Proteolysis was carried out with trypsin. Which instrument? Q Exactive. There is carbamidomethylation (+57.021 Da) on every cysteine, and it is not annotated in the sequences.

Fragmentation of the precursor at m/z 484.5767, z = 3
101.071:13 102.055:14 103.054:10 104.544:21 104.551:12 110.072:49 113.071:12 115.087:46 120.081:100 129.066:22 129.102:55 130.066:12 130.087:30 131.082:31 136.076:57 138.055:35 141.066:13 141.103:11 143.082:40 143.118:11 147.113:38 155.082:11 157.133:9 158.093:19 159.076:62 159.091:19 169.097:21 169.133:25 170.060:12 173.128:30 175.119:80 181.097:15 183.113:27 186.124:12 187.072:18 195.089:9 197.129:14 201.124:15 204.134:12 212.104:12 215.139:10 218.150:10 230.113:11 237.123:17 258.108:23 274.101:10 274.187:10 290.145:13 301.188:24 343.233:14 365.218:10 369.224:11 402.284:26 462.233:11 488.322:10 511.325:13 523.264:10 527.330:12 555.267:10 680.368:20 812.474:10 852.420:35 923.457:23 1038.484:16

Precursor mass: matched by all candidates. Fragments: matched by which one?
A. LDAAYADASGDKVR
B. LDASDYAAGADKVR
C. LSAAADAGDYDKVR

Best fit: C
Count of matched b and y ions: 3 for A, 3 for B and 10 for C.

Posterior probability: 0.99
Fragment matches:
136.08  imm Y
158.09  y1-17
173.13  a2
175.12  y1
183.11  b2-18
201.12  b2
212.10  int SAA-18
230.11  int SAA
258.11  int AAD
274.19  y2
402.28  y3
462.23  y8^2+
555.27  y10^2+
680.37  y5
852.42  y7
923.46  y8
1038.48  y9